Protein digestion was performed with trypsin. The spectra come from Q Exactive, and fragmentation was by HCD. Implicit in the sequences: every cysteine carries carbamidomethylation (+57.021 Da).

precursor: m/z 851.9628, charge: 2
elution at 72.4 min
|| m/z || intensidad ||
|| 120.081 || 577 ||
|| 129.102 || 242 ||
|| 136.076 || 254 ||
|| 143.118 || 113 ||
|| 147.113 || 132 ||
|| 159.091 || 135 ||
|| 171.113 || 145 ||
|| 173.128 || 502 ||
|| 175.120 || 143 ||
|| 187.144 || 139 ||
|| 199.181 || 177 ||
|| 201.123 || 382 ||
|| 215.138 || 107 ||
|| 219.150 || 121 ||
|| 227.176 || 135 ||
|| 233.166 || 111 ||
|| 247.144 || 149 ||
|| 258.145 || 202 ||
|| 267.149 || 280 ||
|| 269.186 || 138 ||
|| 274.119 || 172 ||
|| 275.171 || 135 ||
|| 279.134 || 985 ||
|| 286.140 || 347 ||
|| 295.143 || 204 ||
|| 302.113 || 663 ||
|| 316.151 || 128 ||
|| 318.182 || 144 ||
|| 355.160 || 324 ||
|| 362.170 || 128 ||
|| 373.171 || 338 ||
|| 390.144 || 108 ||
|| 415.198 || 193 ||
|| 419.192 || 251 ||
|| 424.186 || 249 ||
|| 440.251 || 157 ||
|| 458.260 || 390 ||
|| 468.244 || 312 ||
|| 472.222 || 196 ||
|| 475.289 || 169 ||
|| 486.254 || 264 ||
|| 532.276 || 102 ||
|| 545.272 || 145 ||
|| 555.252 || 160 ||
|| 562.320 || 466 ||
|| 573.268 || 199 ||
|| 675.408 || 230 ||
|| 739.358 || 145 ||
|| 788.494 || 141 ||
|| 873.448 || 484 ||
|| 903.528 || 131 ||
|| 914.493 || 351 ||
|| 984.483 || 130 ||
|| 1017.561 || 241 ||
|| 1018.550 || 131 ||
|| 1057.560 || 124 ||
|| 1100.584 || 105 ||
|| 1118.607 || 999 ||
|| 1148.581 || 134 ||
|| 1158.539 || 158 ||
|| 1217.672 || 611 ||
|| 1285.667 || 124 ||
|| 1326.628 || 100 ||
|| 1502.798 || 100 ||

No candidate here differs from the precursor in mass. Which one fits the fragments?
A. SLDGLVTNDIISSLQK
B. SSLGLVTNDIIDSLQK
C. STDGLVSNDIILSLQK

Best fit: A
Matching b and y ions: 15 for A, 4 for B and 3 for C.

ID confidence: 99%
Fragment ions: 129.102 y1-H2O, 143.118 int GL-CO, 147.113 y1, 171.113 int GL, 173.128 a2, 199.181 int II-CO, 201.123 b2, 227.176 int II, 258.145 y2-NH3, 275.171 y2, 286.140 int LDG, 316.151 b3, 355.160 b4-H2O, 373.171 b4, 458.260 y4-NH3, 468.244 b5-H2O, 475.289 y4, 486.254 b5, 562.320 y5, 675.408 y6, 788.494 y7, 903.528 y8, 1017.561 y9, 1100.584 y10-H2O, 1118.607 y10, 1217.672 y11, 1502.798 y14